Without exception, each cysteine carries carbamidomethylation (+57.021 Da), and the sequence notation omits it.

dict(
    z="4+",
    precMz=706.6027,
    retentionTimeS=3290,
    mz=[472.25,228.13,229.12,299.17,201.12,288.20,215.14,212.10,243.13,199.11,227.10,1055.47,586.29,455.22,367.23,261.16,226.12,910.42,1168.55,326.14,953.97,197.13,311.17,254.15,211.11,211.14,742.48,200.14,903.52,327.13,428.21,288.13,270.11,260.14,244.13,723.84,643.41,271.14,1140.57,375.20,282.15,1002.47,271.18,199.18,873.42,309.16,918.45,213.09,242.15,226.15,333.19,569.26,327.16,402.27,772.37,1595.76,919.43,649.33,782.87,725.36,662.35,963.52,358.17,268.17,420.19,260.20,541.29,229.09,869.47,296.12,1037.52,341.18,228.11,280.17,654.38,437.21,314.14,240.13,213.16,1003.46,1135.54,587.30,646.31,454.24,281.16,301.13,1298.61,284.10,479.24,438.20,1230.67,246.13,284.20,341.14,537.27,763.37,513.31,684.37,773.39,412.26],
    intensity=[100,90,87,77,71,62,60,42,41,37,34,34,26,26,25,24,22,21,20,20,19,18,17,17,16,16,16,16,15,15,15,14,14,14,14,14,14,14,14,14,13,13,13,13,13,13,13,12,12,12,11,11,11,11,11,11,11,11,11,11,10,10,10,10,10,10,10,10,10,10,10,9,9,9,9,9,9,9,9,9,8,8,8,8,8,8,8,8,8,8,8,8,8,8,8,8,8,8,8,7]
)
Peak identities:
y2: 261.16
y3: 375.20
y4: 472.25
y5: 586.29
y6: 772.37
y7: 873.42
y7^2: 437.21
y8: 1002.47
b2: 228.13
b3: 299.17
b4: 412.26
b5: 541.29
b15: 1595.76
y2-NH3: 244.13
y3-NH3: 358.17
y4-H2O: 454.24
y4-NH3: 455.22
y5-NH3: 569.26
y7-H2O^2: 428.21
b2-NH3: 211.11
b3-H2O: 281.16
b3-NH3: 282.15
a2: 200.14
a3: 271.18
a5: 513.31
internal GLI: 284.20
internal NPN: 326.14
internal PDN: 327.13
Ranked matches: {"LNALEPDNRIESEGGLIETWNPNNK": "confident, 99%"}
Error: -0.6 ppm | Explained intensity: 34% | Cleavages seen: 12 of 24 | Observed mass: 2822.382 Da | Order taken from the database: L1-N2, P6-G15, N24-K25

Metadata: The digestion used trypsin. Fragmentation was carried out by HCD.